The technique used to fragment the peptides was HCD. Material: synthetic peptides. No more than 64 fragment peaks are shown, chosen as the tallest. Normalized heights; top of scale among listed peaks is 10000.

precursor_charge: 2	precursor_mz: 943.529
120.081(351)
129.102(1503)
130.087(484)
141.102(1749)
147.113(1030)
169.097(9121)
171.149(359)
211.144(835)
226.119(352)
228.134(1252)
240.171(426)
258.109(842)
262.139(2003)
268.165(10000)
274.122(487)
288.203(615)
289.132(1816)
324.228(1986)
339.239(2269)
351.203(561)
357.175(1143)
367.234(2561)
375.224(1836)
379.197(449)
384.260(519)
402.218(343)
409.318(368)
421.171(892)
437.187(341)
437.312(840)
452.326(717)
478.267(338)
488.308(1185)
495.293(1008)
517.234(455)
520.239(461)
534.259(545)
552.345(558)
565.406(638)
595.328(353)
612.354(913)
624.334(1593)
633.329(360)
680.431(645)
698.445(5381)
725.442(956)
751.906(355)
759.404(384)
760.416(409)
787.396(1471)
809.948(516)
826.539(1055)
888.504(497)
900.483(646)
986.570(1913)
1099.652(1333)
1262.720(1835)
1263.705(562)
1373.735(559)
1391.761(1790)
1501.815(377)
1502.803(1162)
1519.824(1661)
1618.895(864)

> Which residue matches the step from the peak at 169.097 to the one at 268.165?
The match is valine (V): gap 99.068, residue mass 99.068.

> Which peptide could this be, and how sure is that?
PAVVQEYIC[Carbamidomethyl]KPLLIDK
Certainty: 99%

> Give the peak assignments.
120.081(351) ?
129.102(1503) y1-H2O
130.087(484) y1-NH3
141.102(1749) a2
147.113(1030) y1
169.097(9121) b2
171.149(359) ?
211.144(835) internal-PL
226.119(352) ?
228.134(1252) internal-VQ
240.171(426) a3
258.109(842) internal-QE
262.139(2003) y2
268.165(10000) b3
274.122(487) internal-IC[Carbamidomethyl]
288.203(615) ?
289.132(1816) internal-C[Carbamidomethyl]K
324.228(1986) internal-PLL
339.239(2269) a4
351.203(561) ?
357.175(1143) internal-VQE
367.234(2561) b4
375.224(1836) y3
379.197(449) ?
384.260(519) ?
402.218(343) internal-IC[Carbamidomethyl]K
409.318(368) ?
421.171(892) internal-QEY
437.187(341) internal-YIC[Carbamidomethyl]
437.312(840) internal-PLLI
452.326(717) internal-KPLL
478.267(338) b5-NH3
488.308(1185) y4
495.293(1008) b5
517.234(455) ?
520.239(461) internal-VQEY
534.259(545) internal-QEYI
552.345(558) ?
565.406(638) ?
595.328(353) ?
612.354(913) ?
624.334(1593) b6
633.329(360) ?
680.431(645) y6-H2O
698.445(5381) y6
725.442(956) ?
751.906(355) y12-NH3++
759.404(384) a7
760.416(409) y12++
787.396(1471) b7
809.948(516) y13++
826.539(1055) y7
888.504(497) ?
900.483(646) b8
986.570(1913) y8
1099.652(1333) y9
1262.720(1835) y10
1263.705(562) ?
1373.735(559) ?
1391.761(1790) y11
1501.815(377) y12-H2O
1502.803(1162) y12-NH3
1519.824(1661) y12
1618.895(864) y13